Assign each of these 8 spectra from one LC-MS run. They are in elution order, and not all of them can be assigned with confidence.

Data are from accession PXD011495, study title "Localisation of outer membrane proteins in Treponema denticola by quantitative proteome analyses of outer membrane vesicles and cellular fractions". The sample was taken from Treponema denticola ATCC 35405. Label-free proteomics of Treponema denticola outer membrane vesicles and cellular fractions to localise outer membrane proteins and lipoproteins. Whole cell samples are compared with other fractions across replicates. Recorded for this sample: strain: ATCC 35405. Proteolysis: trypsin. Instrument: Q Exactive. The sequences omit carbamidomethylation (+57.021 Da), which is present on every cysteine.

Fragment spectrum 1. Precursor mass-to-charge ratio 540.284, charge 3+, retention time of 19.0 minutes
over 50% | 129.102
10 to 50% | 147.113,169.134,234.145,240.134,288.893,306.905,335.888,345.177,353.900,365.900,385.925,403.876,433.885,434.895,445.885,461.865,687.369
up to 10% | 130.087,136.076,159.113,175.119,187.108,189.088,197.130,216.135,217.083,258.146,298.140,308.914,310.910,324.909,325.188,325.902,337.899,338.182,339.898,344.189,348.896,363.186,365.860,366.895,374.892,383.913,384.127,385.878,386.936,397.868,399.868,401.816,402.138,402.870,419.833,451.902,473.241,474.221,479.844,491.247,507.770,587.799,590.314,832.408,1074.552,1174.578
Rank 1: VSEKTEEKPVQESK isolated at M+1
Assignment confidence: 99%
Monoisotopic mass: 1616.8257 Da; Cleavages seen: 8 of 13; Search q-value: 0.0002; Source protein: Chemotaxis protein CheA (cheA, F7IW68); Location: 303-316; Order not shown by the fragments: V1-S2, E3-K4, T5-K8
Peak labels: 129.102: y1-H2O, 687.369: y6, 234.145: y2, 147.113: y1, 345.177: y3-H2O, 159.113: a2, 325.188: internal PVQ, 491.247: y4, 344.189: y6(2+), 130.087: y1-NH3, 187.108: b2, 216.135: y2-H2O, 474.221: y4-NH3, 298.140: b3-H2O, 363.186: y3, 473.241: y4-H2O, 590.314: y5, 587.799: y10(2+)

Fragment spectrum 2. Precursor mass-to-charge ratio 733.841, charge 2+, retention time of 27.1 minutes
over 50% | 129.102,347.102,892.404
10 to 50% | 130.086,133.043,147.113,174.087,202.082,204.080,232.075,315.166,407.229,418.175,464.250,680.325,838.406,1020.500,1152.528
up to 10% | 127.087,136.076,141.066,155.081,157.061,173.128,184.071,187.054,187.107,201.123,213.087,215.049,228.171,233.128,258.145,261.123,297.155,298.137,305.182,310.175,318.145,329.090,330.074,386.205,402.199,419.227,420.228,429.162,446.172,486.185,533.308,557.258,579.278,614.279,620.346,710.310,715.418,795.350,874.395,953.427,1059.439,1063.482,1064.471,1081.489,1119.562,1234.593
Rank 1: CADVKPDTDGPYK isolated at M+1
Assignment confidence: 90%
Monoisotopic mass: 1464.6555 Da; Cleavages seen: 11 of 12; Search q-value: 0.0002; Source protein: Lipoprotein, putative (TDE_1072, Q73NT0); Location: 395-407; Order not shown by the fragments: C1-A2
Peak labels: 347.102: b3, 129.102: y1-H2O, 892.404: y8, 464.250: y4, 204.080: a2, 232.075: b2, 147.113: y1, 418.175: a4, 680.325: y6, 133.043: a1, 130.086: y1-NH3, 1020.500: y9, 407.229: y3, 429.162: internal PDTD, 155.081: internal GP, 874.395: y8-H2O, 446.172: b4, 233.128: internal PY-CO, 329.090: b3-H2O, 136.076: imm Y, 310.175: y2, 579.278: y5, 486.185: internal PDTDG, 795.350: y7, 228.171: internal VK, 127.087: internal GP-CO, 318.145: internal GPY, 1119.562: y10, 261.123: internal PY, 1059.439: b10, 213.087: internal PD, 1234.593: y11

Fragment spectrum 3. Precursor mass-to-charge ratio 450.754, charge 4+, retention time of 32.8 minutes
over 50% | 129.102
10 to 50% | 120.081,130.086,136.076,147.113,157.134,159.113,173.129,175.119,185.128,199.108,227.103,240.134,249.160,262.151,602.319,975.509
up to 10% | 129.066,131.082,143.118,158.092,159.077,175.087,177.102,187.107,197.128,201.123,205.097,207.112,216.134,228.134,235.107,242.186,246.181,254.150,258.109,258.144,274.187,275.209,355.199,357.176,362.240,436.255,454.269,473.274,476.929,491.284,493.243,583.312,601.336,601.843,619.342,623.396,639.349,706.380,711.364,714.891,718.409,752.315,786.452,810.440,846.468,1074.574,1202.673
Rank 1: IASVPEKVEQVQESKK isolated at M+1
Assignment confidence: 99%
Monoisotopic mass: 1797.9836 Da; Cleavages seen: 12 of 15; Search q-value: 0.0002; Source protein: LysM domain protein (TDE_2281, Q73KD7); Location: 206-221; Order not shown by the fragments: I1-A2, S3-V4, P5-E6
Peak labels: 129.102: y1-H2O, 147.113: y1, 130.086: y1-NH3, 157.134: a2, 240.134: internal ASV-H2O, 975.509: y8, 185.128: b2, 602.319: y5-NH3, 1074.574: y9, 714.891: y12(2+), 355.199: internal PEK, 362.240: y3, 275.209: y2, 619.342: y5, 491.284: y4, 454.269: internal VPEK, 711.364: internal PEKVEQ, 601.843: y10(2+), 718.409: y6, 254.150: b3-H2O, 473.274: y4-H2O, 258.144: internal ASV, 583.312: internal PEKVE, 476.929: y12(3+), 357.176: internal VEQ, 601.336: y5-H2O, 846.468: y7, 706.380: y12-NH3(2+), 1202.673: y10

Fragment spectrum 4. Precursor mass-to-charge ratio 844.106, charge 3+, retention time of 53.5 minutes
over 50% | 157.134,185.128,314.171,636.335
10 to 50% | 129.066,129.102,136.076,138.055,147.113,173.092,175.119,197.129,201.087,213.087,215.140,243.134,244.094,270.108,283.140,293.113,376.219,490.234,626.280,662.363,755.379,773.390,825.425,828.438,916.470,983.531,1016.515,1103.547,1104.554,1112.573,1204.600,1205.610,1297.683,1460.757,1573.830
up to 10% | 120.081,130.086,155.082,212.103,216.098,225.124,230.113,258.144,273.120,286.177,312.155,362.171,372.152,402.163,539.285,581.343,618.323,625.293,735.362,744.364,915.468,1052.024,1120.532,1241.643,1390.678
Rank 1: IAELGTNEQIYGKEPLHPYTQK isolated at M+1
Assignment confidence: 99%
Monoisotopic mass: 2528.2911 Da; Cleavages seen: 13 of 21; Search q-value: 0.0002; Source protein: Oligopeptide/dipeptide ABC transporter, ATP-binding protein (TDE_1075, Q73NS7); Location: 236-257; Order not shown by the fragments: I1-A2, G5-Q9, G12-K13, P15-L16, T20-Q21
Peak labels: 185.128: b2, 636.335: y5, 157.134: a2, 314.171: b3, 983.531: y8, 129.102: y1-H2O, 201.087: internal AE, 1460.757: y12, 215.140: internal EL-CO, 1297.683: y11, 136.076: imm Y, 376.219: y3, 147.113: y1, 755.379: y6-H2O, 243.134: internal EL, 1112.573: y9, 773.390: y6, 173.092: internal AE-CO, 1573.830: y13, 244.094: internal NE, 402.163: internal GTNE, 539.285: y4, 225.124: internal EL-H2O, 1052.024: y18(2+), 618.323: y5-H2O, 372.152: internal NEQ, 286.177: a3, 216.098: internal TN, 230.113: internal TQ, 362.171: internal PYT, 130.086: y1-NH3, 212.103: internal TQ-H2O, 273.120: internal GTN, 258.144: y2-NH3

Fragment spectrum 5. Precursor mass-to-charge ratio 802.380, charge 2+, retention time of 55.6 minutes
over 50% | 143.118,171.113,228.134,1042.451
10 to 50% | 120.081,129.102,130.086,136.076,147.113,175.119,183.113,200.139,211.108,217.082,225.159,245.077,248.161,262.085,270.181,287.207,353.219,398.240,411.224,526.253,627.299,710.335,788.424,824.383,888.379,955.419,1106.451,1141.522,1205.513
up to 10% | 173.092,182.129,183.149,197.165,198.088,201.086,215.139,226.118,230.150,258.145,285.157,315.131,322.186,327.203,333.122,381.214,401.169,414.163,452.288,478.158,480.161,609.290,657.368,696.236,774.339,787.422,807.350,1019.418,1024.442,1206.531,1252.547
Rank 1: GIVQVSMNM[Oxidation]TDYTK isolated at M+1
Assignment confidence: 98%
Monoisotopic mass: 1601.7429 Da; Cleavages seen: 12 of 13; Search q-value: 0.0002; Source protein: glutamate formimidoyltransferase (TDE_0296, Q73QZ7); Location: 226-239; Order not shown by the fragments: G1-I2
Peak labels: 228.134: internal VQ, 143.118: a2, 171.113: b2, 1042.451: y9-CH4SO, 129.102: y1-H2O, 270.181: b3, 147.113: y1, 200.139: internal VQ-CO, 411.224: y3, 136.076: imm Y, 627.299: y5, 248.161: y2, 1106.451: y9, 130.086: y1-NH3, 526.253: y4, 1141.522: y10-CH4SO, 824.383: y7-CH4SO, 1205.513: y10, 710.335: y6-CH4SO, 955.419: y8-CH4SO, 398.240: b4, 217.082: internal TD, 262.085: internal NM[Oxidation], 888.379: y7, 478.158: internal NM[Oxidation]TD, 333.122: internal SMN, 609.290: y5-H2O, 327.203: internal VQV, 230.150: y2-H2O, 1019.418: y8, 480.161: internal SMNM[Oxidation], 381.214: b4-NH3, 774.339: y6

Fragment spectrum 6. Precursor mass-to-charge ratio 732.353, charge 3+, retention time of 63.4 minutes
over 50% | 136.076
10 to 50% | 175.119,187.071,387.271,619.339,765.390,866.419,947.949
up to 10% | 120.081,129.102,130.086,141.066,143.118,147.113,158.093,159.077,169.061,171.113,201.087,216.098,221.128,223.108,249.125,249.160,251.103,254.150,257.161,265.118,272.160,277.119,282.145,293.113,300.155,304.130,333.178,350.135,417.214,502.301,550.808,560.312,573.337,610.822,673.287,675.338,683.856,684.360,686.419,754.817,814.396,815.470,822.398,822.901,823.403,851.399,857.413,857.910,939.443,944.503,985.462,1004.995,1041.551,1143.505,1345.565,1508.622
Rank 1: EGLYSDYEHREELADLVR isolated at M+1
Assignment confidence: 99%
Monoisotopic mass: 2193.0338 Da; Cleavages seen: 15 of 17; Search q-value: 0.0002; Source protein: Chaperone protein HtpG (htpG, P61188); Location: 396-413; Order not shown by the fragments: E1-G2, L16-V17
Peak labels: 136.076: imm Y, 866.419: y14(2+), 387.271: y3, 187.071: b2, 175.119: y1, 765.390: y12(2+), 619.339: y10(2+), 947.949: y15(2+), 169.061: b2-H2O, 823.403: y13(2+)+i, 822.901: y13(2+), 300.155: b3, 944.503: y8, 251.103: internal YS, 686.419: y6, 293.113: internal YE, 265.118: internal YE-CO, 857.910: y14-NH3(2+), 159.077: a2, 143.118: internal GL-CO, 675.338: y11-NH3(2+), 939.443: y15-NH3(2+), 610.822: y10-NH3(2+), 684.360: y11(2+)+i, 573.337: y5, 158.093: y1-NH3, 1508.622: b12, 683.856: y11(2+), 857.413: y14-H2O(2+), 550.808: y9(2+), 815.470: y7, 282.145: b3-H2O, 223.108: internal YS-CO, 171.113: internal GL, 257.161: y2-NH3, 754.817: b12(2+), 502.301: y4, 814.396: y13-NH3(2+), 272.160: a3

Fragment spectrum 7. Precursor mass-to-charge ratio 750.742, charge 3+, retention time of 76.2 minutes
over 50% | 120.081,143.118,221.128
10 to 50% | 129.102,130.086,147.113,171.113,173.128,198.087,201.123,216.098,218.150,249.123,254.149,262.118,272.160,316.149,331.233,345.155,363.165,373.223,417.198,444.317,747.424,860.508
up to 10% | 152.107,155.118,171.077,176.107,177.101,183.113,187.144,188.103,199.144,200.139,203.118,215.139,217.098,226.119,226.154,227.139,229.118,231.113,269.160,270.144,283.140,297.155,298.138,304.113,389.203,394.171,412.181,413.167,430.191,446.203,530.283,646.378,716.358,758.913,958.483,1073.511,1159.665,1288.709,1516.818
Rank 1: GLTFNTVDLEGNKITSDILAK isolated at M+1
Assignment confidence: 95%
Monoisotopic mass: 2248.1951 Da; Cleavages seen: 12 of 20; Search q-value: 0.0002; Source protein: Conserved domain protein (TDE_2369, Q73K53); Location: 217-237; Order not shown by the fragments: G1-L2, F4-V7, D8-L9, G11-K13, S16-D17
Peak labels: 143.118: a2, 221.128: internal TF-CO, 120.081: imm F, 129.102: y1-H2O, 171.113: b2, 218.150: y2, 254.149: b3-H2O, 147.113: y1, 272.160: b3, 216.098: internal NT, 331.233: y3, 201.123: y2-NH3, 130.086: y1-NH3, 747.424: y7, 249.123: internal TF, 262.118: internal FN, 316.149: internal TVD, 444.317: y4, 417.198: internal ITSD, 198.087: internal NT-H2O, 345.155: internal TFN-H2O, 860.508: y8, 363.165: internal TFN, 188.103: internal NT-CO, 304.113: internal TSD, 229.118: internal DL, 200.139: y2-H2O, 1159.665: y11, 215.139: internal LT, 430.191: internal NTVD, 646.378: y6, 298.138: internal TVD-H2O, 231.113: internal TF-H2O, 1073.511: b10-NH3, 716.358: b7-NH3, 187.144: internal LT-CO, 1288.709: y12, 1516.818: y14, 758.913: y14(2+)

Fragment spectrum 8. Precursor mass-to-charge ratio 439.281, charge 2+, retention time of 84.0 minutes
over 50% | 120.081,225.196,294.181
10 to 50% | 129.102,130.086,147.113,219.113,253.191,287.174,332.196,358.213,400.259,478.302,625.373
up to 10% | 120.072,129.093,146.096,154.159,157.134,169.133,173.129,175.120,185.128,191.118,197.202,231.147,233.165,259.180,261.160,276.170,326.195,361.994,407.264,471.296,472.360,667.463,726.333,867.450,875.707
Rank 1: [Delta:H(2)C(2)]-LLFAIFK
Assignment confidence: 45%
Close rivals: [Delta:H(2)C(2)]-LLFALFK - 45%
Mass alone cannot separate the I and L versions.
Peak labels (top candidate): 225.196: a2, 294.181: y2, 120.081: imm F, 129.102: y1-H2O, 147.113: y1, 219.113: internal FA, 253.191: b2, 130.086: y1-NH3, 400.259: b3, 332.196: internal LFA, 625.373: y5, 478.302: y4, 276.170: y2-H2O, 407.264: y3, 471.296: b4, 191.118: internal FA-CO, 233.165: internal LF-CO, 261.160: internal LF, 185.128: internal AI, 157.134: internal AI-CO